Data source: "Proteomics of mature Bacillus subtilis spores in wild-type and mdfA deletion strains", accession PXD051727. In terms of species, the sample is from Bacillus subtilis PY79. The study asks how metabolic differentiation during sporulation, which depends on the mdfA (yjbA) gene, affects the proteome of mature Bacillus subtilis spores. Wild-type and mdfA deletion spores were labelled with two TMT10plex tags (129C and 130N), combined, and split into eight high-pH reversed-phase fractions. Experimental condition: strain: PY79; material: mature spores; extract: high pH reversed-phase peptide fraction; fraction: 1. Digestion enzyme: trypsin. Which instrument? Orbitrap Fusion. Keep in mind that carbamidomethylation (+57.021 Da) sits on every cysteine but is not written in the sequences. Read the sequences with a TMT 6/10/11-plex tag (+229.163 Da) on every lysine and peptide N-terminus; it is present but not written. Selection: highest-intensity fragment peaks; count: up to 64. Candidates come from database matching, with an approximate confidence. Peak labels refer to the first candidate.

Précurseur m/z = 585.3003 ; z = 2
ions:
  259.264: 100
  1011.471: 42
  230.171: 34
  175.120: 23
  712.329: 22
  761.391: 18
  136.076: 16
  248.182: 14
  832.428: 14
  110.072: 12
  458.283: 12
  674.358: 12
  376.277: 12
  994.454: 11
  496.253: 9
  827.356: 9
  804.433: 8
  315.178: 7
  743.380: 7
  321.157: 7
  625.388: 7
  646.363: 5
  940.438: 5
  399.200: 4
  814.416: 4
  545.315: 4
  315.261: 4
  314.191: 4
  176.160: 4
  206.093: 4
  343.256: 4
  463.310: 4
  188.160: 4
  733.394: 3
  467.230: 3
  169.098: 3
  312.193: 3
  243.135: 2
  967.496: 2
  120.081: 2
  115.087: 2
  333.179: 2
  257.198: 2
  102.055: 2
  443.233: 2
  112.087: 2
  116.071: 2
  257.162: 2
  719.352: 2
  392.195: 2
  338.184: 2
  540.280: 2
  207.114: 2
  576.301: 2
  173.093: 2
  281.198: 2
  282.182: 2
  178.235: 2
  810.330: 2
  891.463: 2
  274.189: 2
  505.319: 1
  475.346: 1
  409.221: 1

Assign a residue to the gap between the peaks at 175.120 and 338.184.
The match is tyrosine (Y): gap 163.064, residue mass 163.063.

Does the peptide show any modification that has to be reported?
No modification to report.

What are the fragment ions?
mz,ion
175.120,y1
338.184,y2
409.221,y3
496.253,y4
712.329,y6
827.356,y7
343.256,b1
458.283,b2
545.315,b3
674.358,b4
761.391,b5
832.428,b6
321.157,y2-NH3
392.195,y3-NH3
810.330,y7-NH3
743.380,b5-H2O
814.416,b6-H2O
315.261,a1
646.363,a4
733.394,a5
804.433,a6
576.301,precursor-H2O 2+
102.055,imm E
112.087,imm R-NH3
136.076,imm Y
230.171,tag ion

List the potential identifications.
1. IDSESAYR (confidence 0.99)

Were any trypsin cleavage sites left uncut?
There are none.

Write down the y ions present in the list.
y1, y2, y3, y4, y6 and y7.

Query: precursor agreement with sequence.
The expected m/z is 585.3036, making the error -5.7 ppm.